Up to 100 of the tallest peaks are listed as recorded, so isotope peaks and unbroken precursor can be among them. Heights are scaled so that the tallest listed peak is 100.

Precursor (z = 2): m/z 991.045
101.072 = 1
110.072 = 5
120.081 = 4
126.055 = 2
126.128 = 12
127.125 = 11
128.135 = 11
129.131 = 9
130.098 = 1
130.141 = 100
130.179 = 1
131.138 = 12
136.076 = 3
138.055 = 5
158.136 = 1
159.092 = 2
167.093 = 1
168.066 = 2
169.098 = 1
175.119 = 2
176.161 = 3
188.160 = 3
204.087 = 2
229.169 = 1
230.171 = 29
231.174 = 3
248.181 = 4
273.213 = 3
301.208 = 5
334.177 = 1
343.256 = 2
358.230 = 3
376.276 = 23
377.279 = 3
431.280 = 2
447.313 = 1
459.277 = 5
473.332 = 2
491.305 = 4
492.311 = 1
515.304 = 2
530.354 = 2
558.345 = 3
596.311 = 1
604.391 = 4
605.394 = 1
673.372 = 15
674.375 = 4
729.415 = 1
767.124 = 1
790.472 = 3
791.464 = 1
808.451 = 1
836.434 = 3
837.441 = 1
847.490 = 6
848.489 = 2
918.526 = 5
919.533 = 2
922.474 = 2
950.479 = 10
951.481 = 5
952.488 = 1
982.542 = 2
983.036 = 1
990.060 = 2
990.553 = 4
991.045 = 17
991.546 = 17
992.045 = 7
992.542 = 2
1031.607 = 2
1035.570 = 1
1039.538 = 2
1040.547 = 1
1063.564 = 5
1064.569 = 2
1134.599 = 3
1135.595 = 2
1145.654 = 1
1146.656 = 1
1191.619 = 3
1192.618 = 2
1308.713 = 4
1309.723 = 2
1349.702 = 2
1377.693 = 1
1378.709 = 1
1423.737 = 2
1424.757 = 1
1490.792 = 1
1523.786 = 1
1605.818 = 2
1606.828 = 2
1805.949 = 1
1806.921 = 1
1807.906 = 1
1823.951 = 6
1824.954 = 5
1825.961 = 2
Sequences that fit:
1) [+229.1629]-AGTVDYNIAGWLDK[+229.1629] [secure, 99%]
Chemical formula: C85[13C]8H143N19[15N]2O26 | Theoretical neutral mass: 1980.0722 Da | Share of listed intensity explained: 83% | Measured neutral mass: 1980.075 Da | Peptide ends: one end was not made by the enzyme
Peak labels: 126.13 reporter ion | 127.13 reporter ion | 128.14 reporter ion | 129.13 reporter ion | 130.14 reporter ion | 131.14 reporter ion | 136.08 imm. Y | 159.09 imm. W | 230.17 intact tag | 231.17 intact tag M+1 | 273.21 a1 | 301.21 b1 | 358.23 b2 | 376.28 y1 | 377.28 y1 M+1 | 431.28 a3 | 459.28 b3 | 491.31 y2 | 492.31 y2 M+1 | 530.35 a4 | 558.35 b4 | 604.39 y3 | 605.39 y3 M+1 | 673.37 b5 | 674.38 b5 M+1 | 790.47 y4 | 836.43 b6 | 837.44 b6 M+1 | 847.49 y5 | 848.49 y5 M+1 | 918.53 y6 | 919.53 y6 M+1 | 950.48 b7 | 951.48 b7 M+1 | 952.49 b7 M+2 | 982.54 prec-NH3++ | 983.04 prec-NH3++ M+1 | 991.05 prec++ | 991.55 prec++ M+1 | 992.05 prec++ M+2 | 992.54 prec++ M+3 | 1031.61 y7 | 1035.57 a8 | 1063.56 b8 | 1064.57 b8 M+1 | 1134.60 b9 | 1135.60 b9 M+1 | 1145.65 y8 | 1146.66 y8 M+1 | 1191.62 b10 | 1192.62 b10 M+1 | 1308.71 y9 | 1309.72 y9 M+1 | 1349.70 a11 | 1377.69 b11 | 1423.74 y10 | 1490.79 b12 | 1605.82 b13 | 1606.83 b13 M+1

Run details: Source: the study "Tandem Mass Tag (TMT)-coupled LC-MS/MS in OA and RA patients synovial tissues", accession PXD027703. The origin of the sample is Homo sapiens. Sample details: run type: fraction series; material: synovial tissue; mixed groups: rheumatoid arthritis pools and osteoarthritis pools; extract: high pH reversed-phase peptide fraction. Proteolytic enzyme: trypsin. MS instrument: Q Exactive | fragmentation: HCD.